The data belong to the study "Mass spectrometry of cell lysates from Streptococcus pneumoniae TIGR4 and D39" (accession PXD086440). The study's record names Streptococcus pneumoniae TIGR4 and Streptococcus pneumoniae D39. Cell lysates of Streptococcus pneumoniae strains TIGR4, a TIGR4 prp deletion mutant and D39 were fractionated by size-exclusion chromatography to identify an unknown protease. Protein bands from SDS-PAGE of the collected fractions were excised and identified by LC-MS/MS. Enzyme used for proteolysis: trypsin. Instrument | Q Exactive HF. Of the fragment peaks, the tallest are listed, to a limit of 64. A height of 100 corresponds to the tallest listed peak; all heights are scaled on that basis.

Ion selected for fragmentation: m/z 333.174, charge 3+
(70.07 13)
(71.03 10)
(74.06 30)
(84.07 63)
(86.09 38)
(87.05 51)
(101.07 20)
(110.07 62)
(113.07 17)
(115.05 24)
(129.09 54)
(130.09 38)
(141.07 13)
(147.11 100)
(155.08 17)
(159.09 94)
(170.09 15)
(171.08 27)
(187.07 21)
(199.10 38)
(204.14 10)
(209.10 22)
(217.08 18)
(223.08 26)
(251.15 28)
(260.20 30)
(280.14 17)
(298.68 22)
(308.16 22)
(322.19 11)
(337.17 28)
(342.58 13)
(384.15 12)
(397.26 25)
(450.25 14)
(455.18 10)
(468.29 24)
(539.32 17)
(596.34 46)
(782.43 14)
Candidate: GGTDAGAAHLK
Posterior probability: 99%
Modifications: none; Formula: C41H68N14O15; Calculated monoisotopic mass: 996.4989 Da; Share of listed intensity explained: 41%; Protein's organism: Streptococcus pneumoniae; Neutral mass: 996.500 Da
Identified fragments: {"74.06": "y1 2+", "110.07": "immonium H", "115.05": "b2", "130.09": "y1-NH3", "147.11": "y1", "260.20": "y2", "280.14": "int(AAH)", "298.68": "y6 2+", "322.19": "int(AHL)", "384.15": "b5-H2O", "397.26": "y3", "468.29": "y4", "539.32": "y5", "596.34": "y6", "782.43": "y8"}